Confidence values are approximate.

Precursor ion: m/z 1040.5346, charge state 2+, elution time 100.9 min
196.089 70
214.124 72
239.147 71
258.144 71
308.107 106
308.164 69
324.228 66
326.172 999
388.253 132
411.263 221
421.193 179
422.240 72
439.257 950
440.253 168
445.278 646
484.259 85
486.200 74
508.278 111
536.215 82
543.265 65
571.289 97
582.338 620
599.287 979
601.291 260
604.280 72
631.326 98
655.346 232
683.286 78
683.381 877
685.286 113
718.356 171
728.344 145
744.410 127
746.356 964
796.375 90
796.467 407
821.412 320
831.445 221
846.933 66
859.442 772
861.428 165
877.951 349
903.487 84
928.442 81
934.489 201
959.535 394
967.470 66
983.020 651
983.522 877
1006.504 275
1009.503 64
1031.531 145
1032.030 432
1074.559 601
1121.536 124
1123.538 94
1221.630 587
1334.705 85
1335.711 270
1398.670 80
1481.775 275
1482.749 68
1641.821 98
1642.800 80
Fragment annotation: y3+ +LAK(cam) = 388.253; y4+ +G = 445.278; y5+ +H = 582.338; y6+ +T = 683.381; y7+ +I = 796.467; y8+ +Y = 959.535; y9+ +D = 1074.559; y10+ +F = 1221.630; y11+ +L = 1334.705; y12+ +F = 1481.775; y13+ +C(cam) = 1641.821; y13++ = 821.412; y14++ +L = 877.951; y15++ +L = 934.489; y16++ +P = 983.020; b3+ +DPL = 326.172; b4+ +L = 439.257; b5+ +C(cam) = 599.287; b6+ +F = 746.356; b7+ +L = 859.442; b8+ +F = 1006.504; b9+ +D = 1121.536; y2-NH3+ = 258.144; b3-H2O+ = 308.164; b6-H2O+ = 728.344; a4+ = 411.263; a5+ = 571.289; a6+ = 718.356; a7+ = 831.445; parent-H2O++ = 1031.531; parent-NH3++ = 1032.030; int(C(cam)F) = 308.107; int(PLL) = 324.228; int(LC(cam)F) = 421.193; int(PLLC(cam)) = 484.259; int(PLLC(cam)F) = 631.326; int(PLLC(cam)FL) = 744.410; y16++ isotope = 983.522
What it could be: {"DPLLC(cam)FLFDYITHGLAK(cam)": 0.45, "DPLLC(cam)FLFDYITH(cam)GLAK": 0.10}
Measured neutral mass: 2079.055 Da

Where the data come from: Organism(s): Adineta vaga. Sample conditions: material: whole animal soluble protein extract. Digest: trypsin. Recorded on timsTOF Pro.